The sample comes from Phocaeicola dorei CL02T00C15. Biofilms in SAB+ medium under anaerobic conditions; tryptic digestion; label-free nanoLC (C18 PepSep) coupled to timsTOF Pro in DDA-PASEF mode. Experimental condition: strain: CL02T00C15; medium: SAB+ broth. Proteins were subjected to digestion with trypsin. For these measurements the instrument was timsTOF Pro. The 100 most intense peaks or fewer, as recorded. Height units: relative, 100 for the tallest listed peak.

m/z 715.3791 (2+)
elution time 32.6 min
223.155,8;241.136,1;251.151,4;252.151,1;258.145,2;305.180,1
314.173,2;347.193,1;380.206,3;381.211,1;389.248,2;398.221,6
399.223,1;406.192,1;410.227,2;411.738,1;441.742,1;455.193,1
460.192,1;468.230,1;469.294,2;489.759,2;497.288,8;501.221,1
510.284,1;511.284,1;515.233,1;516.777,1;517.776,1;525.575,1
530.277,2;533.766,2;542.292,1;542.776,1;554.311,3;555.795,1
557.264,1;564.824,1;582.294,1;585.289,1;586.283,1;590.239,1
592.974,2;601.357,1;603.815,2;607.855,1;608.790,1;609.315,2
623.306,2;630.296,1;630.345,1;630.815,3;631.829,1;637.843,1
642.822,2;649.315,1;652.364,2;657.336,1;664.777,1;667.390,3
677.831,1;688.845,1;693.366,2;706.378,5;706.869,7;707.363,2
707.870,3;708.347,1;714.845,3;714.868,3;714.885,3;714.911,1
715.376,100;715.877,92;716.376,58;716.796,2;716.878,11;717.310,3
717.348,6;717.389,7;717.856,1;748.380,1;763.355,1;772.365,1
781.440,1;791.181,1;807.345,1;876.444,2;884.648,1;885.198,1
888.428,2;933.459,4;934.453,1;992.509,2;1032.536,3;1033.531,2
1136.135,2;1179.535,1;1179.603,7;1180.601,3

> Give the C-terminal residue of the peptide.
Lysine, i.e. K.

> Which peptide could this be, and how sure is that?
HIFVGLNTNSAEK, near certain

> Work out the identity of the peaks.
347.193 (y3), 649.315 (y6), 763.355 (y7), 876.444 (y8), 933.459 (y9), 1032.536 (y10), 516.777 (y10++), 1179.603 (y11), 251.151 (b2), 398.221 (b3), 497.288 (b4), 554.311 (b5), 667.390 (b6), 781.440 (b7), 441.742 (b8++), 542.292 (b10++), 258.145 (y2-H2O), 637.843 (y12-H2O++), 380.206 (b3-H2O), 489.759 (b9-H2O++), 533.766 (b10-NH3++), 223.155 (a2), 469.294 (a4), 706.378 (prec-H2O++), 706.869 (prec-NH3++), 715.376 (prec++), 381.211 (b3-H2O M+1), 399.223 (b3 M+1), 715.877 (prec++ M+1), 716.376 (prec++ M+2), 716.878 (prec++ M+3), 1033.531 (y10 M+1), 1180.601 (y11 M+1)

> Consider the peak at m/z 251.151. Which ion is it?
Ion: b2. m/z: 251.151. Corresponds to the first 2 residues (HI), charge 1+.

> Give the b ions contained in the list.
b2, b3, b4, b5, b6, b7, b8 and b10.

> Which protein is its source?
Dabb family protein (CE91St7_26550, A0A076J6J2), residues 42 to 54.